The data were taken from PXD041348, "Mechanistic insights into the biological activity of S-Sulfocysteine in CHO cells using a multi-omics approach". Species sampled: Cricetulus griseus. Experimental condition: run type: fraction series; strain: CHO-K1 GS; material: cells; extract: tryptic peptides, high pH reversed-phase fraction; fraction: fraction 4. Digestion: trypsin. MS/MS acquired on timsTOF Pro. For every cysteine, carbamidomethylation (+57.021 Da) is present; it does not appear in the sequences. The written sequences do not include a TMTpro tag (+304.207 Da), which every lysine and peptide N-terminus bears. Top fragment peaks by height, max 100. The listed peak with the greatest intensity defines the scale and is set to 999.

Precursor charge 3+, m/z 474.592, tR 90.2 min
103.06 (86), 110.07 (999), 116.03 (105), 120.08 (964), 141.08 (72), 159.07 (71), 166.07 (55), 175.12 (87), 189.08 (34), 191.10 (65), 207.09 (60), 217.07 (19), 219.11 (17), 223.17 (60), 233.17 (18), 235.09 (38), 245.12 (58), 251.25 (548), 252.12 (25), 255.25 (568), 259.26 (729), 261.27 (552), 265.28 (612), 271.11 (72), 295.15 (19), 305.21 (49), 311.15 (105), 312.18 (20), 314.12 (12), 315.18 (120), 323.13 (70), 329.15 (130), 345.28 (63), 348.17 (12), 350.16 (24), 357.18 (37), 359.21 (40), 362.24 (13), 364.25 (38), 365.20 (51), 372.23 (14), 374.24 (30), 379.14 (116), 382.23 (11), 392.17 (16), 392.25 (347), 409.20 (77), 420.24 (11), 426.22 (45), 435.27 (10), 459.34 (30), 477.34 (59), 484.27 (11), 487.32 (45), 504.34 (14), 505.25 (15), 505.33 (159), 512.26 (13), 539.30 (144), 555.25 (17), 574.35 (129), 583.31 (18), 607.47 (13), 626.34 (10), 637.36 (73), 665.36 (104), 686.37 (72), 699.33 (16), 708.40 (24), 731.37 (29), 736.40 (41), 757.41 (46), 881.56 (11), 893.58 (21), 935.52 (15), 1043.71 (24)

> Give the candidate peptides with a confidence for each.
SLCAFLNHR
Confidence: 99%

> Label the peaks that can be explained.
imm H (110.07) | imm F (120.08) | b1 (392.25) | b2 (505.33) | y4 (539.30) | internal CAF (379.14) | b3 (665.36) | y1 (175.12) | y3-NH3 (409.20) | a3 (637.36) | y5 (686.37) | a2 (477.34) | whole tag (305.21) | y6 (757.41) | y3 (426.22) | b2-H2O (487.32) | b4 (736.40) | a1 (364.25) | a4 (708.40) | y2 (312.18) | y2-NH3 (295.15) | internal FLNH (512.26)

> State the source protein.
Putative import receptor subunit TOM40 like protein (H671_21123, A0A061HVR3), residues 473 to 481 (not unique: other genes encoding it, 2).

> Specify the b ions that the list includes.
b1, b2, b3 and b4.

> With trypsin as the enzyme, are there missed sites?
Count: 0.

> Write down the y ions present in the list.
y1, y2, y3, y4, y5 and y6.